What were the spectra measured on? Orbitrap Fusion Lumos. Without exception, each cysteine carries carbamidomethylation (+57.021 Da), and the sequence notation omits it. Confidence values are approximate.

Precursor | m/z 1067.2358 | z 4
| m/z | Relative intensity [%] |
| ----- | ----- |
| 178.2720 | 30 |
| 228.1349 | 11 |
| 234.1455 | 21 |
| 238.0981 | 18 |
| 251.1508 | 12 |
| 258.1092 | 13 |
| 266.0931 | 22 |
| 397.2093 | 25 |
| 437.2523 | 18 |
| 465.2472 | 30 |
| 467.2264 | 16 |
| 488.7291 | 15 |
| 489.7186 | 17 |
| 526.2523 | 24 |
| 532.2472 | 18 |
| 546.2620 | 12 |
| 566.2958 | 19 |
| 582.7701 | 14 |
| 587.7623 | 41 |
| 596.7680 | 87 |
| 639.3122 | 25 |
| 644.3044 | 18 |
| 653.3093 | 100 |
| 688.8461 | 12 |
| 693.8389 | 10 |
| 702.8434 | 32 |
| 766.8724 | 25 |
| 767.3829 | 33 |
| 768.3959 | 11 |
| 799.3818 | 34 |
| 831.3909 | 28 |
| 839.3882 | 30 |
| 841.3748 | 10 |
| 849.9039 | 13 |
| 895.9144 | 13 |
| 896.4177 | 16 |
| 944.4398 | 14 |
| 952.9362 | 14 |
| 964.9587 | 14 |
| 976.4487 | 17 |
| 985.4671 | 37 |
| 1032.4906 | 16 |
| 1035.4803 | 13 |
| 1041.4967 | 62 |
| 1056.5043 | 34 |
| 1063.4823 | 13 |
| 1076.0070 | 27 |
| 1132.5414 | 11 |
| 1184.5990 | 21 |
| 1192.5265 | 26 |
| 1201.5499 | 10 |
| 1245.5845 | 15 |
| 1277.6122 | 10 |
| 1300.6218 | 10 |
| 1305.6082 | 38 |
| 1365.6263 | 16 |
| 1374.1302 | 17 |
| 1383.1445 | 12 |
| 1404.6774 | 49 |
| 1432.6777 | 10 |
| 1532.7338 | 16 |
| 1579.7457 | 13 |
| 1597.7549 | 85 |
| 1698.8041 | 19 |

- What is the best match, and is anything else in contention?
  - VDLHTSGEHSELVQEENLS[+79.9663]PGTQTPSNDKASMLQEYSK	probable

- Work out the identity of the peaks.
  234.1455 [y2] | 397.2093 [y3] | 526.2523 [y4] | 985.4671 [y8] | 1056.5043 [y9] | 1184.5990 [y10] | 1597.7549 [y14] | 799.3818 [y14 2+] | 1698.8041 [y15] | 849.9039 [y15 2+] | 1041.4967 [y19 2+] | 465.2472 [b4] | 566.2958 [b5] | 839.3882 [b8] | 976.4487 [b9] | 488.7291 [b9 2+] | 1063.4823 [b10] | 532.2472 [b10 2+] | 1192.5265 [b11] | 596.7680 [b11 2+] | 1305.6082 [b12] | 1404.6774 [b13] | 702.8434 [b13 2+] | 1532.7338 [b14] | 766.8724 [b14 2+] | 831.3909 [b15 2+] | 895.9144 [b16 2+] | 952.9362 [b17 2+] | 1579.7457 [y14-H2O] | 1032.4906 [y19-H2O 2+] | 1076.0070 [y20-H3PO4 2+] | 587.7623 [b11-H2O 2+] | 644.3044 [b12-H2O 2+] | 693.8389 [b13-H2O 2+] | 437.2523 [a4] | 1035.4803 [a10] | 1277.6122 [a12] | 228.1349 [internal VQ] | 251.1508 [internal LH] | 258.1092 [internal QE] | 467.2264 [internal DLHT] | 767.3829 [b14 2+ iso1] | 896.4177 [b16 2+ iso1]

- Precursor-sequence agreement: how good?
  We calculate m/z 1067.2350, so the error is +0.8 ppm.

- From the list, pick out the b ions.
  b4, b5, b8, b9, b10, b11, b12, b13, b14, b15, b16 and b17.